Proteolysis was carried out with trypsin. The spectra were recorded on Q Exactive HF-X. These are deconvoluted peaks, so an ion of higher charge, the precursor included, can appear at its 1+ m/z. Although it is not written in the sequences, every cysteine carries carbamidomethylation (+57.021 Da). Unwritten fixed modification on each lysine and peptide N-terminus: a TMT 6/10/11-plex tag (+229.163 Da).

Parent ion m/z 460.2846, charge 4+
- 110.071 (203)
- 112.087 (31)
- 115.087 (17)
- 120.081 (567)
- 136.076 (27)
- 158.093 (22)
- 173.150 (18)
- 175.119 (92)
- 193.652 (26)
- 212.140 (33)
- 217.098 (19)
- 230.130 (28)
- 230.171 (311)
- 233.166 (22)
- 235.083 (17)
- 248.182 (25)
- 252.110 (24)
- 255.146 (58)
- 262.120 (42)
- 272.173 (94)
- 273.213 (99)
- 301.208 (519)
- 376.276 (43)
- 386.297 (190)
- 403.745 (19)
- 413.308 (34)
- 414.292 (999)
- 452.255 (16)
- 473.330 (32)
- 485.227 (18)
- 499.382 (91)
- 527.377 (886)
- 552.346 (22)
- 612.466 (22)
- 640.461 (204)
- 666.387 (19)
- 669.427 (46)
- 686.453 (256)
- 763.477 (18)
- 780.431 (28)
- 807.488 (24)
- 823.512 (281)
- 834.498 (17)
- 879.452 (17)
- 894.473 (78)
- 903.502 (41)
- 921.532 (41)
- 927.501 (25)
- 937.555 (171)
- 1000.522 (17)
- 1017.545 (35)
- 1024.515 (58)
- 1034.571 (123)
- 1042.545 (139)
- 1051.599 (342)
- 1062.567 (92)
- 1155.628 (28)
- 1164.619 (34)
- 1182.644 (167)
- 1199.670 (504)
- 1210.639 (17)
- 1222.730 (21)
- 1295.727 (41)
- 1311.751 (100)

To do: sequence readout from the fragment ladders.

The neutral mass calculated from the precursor m/z 460.2846 and charge 4+ is 1837.109 Da.

y series read C-terminus first; origin at water plus a proton (19.018):
y1 175.119: +156.101 = R
y2 272.173: +97.054 = P
y4 686.453: +414.280 = tentatively G + K(+229.16), order unknown
y5 823.512: +137.059 = H
y6 937.555: +114.043 = N
y7 1051.599: +114.044 = N
y9 1311.751: +260.152 = tentatively F + L/I, order unknown
Mass difference, last y ion to MH+: 526.37 = an unread stretch

b ions: N-terminus first, starting mass one proton (1.007):
b1 301.208: +300.201 = A with the terminal +229.16
b2 414.292: +113.084 = L/I
b3 527.377: +113.085 = L/I
b4 640.461: +113.084 = L/I

b 640.461 plus y 1051.599 differs from the neutral mass plus two protons by 147.06 = F

Combined: ALLLFNNH<414.280>PR. These steps give only the mass of each gap. Each L may be isoleucine.

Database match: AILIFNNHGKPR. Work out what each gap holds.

GK[TMT6plex] weighs 414.279, for the gap of 414.280.
Its calculated mass is 1837.109 Da, and the precursor gives 1837.109.

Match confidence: confident, 99%
Marked peaks: [(414.292, "b2"), (527.377, "b3"), (120.081, "imm. F"), (301.208, "b1"), (1051.599, "y7"), (230.171, "tag ion"), (823.512, "y5"), (686.453, "y4"), (640.461, "b4"), (110.071, "imm. H"), (386.297, "a2"), (937.555, "y6"), (1034.571, "y7-NH3"), (1311.751, "y9"), (273.213, "a1"), (272.173, "y2"), (175.119, "y1"), (499.382, "a3"), (255.146, "y2-NH3"), (669.427, "y4-NH3"), (262.120, "int(FN)"), (112.087, "imm. R-NH3"), (252.110, "int(NH)"), (552.346, "int(HGK)"), (612.466, "a4"), (158.093, "y1-NH3"), (666.387, "int(NHGK)"), (403.745, "y5-NH3++")]